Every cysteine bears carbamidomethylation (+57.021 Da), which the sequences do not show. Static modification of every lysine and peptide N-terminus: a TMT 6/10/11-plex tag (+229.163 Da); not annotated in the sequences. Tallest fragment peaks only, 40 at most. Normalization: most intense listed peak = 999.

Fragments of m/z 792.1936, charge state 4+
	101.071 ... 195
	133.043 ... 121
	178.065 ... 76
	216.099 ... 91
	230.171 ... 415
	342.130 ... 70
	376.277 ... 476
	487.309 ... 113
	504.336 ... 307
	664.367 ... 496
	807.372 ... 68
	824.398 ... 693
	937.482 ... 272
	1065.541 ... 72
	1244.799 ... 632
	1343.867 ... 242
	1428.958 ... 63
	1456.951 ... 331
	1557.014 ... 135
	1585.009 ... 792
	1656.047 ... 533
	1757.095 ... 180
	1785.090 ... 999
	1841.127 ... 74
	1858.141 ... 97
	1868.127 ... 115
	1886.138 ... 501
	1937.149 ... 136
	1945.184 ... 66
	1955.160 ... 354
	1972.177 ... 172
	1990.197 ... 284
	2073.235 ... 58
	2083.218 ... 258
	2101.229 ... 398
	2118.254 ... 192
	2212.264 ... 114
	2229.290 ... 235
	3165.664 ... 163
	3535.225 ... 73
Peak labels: y1 +K 376.277 | y2 +Q 504.336 | y3 +C 664.367 | y4 +C 824.398 | y5 +L 937.482 | y6 +Q 1065.541 | b5 1244.799 | b6 +V 1343.867 | b7 +L 1456.951 | b8 +Q 1585.009 | b9 +A 1656.047 | b10 +E 1785.090 | b11 +T 1886.138 | b13 +SQ 2101.229 | b14 +Q 2229.290 | y2-NH3 487.309 | y4-NH3 807.372 | b11-H2O 1868.127 | b12-H2O 1955.160 | b13-H2O 2083.218 | b14-NH3 2212.264 | a7 1428.958 | a8 1557.014 | a10 1757.095 | a11 1858.141 | a13 2073.235 | int SQ 216.099 | imm Q 101.071 | imm C(cam) 133.043 | tag ion 230.171
Interpretation: AKNKDVLQAETSQQLCCQK
Confidence: 99%
Other candidates: none close
Elemental formula: C123[13C]16H237N33[15N]4O41S2 | Calculated monoisotopic mass: 3164.7457 Da | Precursor error: -0.1 ppm | Intensity explained: 88% | Bonds covered: 13 of 18 | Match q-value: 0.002 | Source protein: Sorting nexin-6 (SNX6, Q9UNH7) | Protein's organism: Homo sapiens | Measured neutral mass: 3164.745 Da | Residues whose order the peaks leave open: A1-D5, S12-Q13

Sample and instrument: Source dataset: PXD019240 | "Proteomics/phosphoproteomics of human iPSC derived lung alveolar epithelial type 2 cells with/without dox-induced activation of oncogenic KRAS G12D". The sample analysed here came from Homo sapiens. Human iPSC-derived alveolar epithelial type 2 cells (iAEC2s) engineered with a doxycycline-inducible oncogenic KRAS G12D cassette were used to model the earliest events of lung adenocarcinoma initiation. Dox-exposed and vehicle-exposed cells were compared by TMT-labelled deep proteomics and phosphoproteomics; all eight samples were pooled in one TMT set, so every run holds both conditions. Experimental condition: strain: iPSC line with NKX2-1 GFP and SFTPC tdTomato reporters; material: iPSC-derived alveolar epithelial type 2 cells; genotype: doxycycline-inducible KRAS G12D in AAVS1; extract: whole proteome; tmt mix: doxycycline vs vehicle. The sample was digested using trypsin. Source instrument: Q Exactive HF-X. Multiply charged fragments may be listed at their singly charged m/z, since the data were charge-deconvoluted.